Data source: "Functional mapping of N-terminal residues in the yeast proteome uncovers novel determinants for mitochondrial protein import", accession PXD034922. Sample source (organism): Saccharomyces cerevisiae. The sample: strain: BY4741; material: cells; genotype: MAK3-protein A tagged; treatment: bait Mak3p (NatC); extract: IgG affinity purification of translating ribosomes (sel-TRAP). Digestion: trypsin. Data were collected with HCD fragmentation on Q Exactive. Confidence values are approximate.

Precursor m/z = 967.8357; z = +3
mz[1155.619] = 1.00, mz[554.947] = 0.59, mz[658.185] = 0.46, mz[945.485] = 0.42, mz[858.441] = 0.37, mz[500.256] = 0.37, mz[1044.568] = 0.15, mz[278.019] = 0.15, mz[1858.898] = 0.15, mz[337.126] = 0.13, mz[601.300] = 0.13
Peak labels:
mz,ion
500.26,y4
601.30,y5
858.44,y8
945.49,y9
1155.62,y11
1044.57,b10
Proposed peptide: AFLSPSTQLVPTNTSTTPLSGSLTPNNR (about even)
Precursor neutral mass: 2900.485 Da